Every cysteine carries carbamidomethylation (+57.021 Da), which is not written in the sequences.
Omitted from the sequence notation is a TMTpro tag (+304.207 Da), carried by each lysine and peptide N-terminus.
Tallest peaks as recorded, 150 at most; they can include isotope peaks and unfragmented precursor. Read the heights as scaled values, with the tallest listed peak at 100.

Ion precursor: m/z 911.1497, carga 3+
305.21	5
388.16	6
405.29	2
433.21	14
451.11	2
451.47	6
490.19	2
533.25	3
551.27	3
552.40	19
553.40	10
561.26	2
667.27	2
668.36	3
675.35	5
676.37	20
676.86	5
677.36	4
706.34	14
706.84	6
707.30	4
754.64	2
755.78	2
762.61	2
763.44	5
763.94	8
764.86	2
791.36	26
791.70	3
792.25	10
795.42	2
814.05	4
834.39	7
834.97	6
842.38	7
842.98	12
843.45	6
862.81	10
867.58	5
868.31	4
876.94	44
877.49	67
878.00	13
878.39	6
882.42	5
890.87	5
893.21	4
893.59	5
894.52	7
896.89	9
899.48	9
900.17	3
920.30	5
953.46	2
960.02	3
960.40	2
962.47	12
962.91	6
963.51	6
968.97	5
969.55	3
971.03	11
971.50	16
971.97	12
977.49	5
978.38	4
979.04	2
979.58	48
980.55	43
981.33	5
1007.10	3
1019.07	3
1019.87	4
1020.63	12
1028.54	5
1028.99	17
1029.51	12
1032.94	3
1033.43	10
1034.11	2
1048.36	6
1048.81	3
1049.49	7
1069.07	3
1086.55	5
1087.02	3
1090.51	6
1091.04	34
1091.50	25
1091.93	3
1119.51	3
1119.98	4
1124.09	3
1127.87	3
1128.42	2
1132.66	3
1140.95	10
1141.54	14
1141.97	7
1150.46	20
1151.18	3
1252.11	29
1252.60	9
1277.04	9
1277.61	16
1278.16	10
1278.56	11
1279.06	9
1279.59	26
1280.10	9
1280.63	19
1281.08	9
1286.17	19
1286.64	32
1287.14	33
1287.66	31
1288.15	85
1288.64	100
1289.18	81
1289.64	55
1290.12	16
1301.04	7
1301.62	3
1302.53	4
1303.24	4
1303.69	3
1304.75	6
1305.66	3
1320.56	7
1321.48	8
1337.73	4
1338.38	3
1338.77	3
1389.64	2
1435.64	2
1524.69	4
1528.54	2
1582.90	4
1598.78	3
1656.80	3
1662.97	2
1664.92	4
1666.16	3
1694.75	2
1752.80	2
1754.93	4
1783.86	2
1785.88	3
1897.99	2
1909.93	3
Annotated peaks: y6 at 979.58 | b12++ at 876.94 | b16++ at 1091.04 | b5 at 791.36 | y17++ at 1150.46 | b4 at 676.37 | y2 at 552.40 | y14++ at 1028.99 | y13++ at 971.50 | b1 at 433.21 | y10++ at 842.98 | b17++ or y17-H2O++ at 1140.95 | b15++ at 1033.43 | b11 at 1320.56 | y1 at 451.47 | b8 at 1048.36 | b14++ at 968.97 | b6 at 920.30 | b7 at 977.49 | y5 at 882.42 | y9++ at 814.05 | y11 at 1754.93 | a1 at 405.29 | b12 at 1752.80 | b3 at 561.26 | y4 at 795.42 | y3 at 667.27
First choice: QGADDEGAGTNKPSQDTK (confidence 99%)
Formula: C95[13C]21H190N26[15N]6O42 | Mass error: +1.1 ppm | Share of listed intensity explained: 22% | Backbone bonds with an ion: 15 of 17 | Taxon: Streptomyces formicae | Observed mass: 2730.427 Da

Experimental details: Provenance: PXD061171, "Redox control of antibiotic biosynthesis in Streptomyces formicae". Organism: Streptomyces formicae. Sample details: material: whole-cell biomass; medium: SFM agar; time: 5 days growth. Protein cleavage by trypsin. Fragmentation: CID; instrument: Orbitrap Eclipse. Fragment m/z values are accurate only to about 0.5.